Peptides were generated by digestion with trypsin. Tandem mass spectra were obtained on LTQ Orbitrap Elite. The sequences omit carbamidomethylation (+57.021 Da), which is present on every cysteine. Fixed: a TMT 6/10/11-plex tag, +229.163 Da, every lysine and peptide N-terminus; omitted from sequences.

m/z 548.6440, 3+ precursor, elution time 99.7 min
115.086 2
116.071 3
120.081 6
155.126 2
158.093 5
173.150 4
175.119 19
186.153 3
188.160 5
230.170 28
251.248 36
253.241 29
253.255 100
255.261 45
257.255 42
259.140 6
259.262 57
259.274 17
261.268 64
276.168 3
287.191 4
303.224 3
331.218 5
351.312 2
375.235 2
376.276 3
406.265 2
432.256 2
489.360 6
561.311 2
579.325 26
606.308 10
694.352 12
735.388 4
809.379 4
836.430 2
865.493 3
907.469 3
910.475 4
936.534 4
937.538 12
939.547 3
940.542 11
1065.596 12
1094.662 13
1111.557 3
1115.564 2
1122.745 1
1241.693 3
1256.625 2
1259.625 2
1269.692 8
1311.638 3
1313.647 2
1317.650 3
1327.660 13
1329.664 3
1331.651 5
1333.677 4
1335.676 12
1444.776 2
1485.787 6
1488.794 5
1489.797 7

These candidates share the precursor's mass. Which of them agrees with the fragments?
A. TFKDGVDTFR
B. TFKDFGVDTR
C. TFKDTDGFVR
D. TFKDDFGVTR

Answer: D

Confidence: confident
Ions assigned: 120.081 = F immonium | 158.093 = y1-NH3 | 175.119 = y1 | 230.170 = intact tag | 259.140 = y2-NH3 | 276.168 = y2 | 303.224 = a1 | 331.218 = b1 | 375.235 = y3 | 432.256 = y4 | 561.311 = y5-H2O | 579.325 = y5 | 694.352 = y6 | 809.379 = y7 | 1065.596 = b5 | 1241.693 = a7 | 1269.692 = b7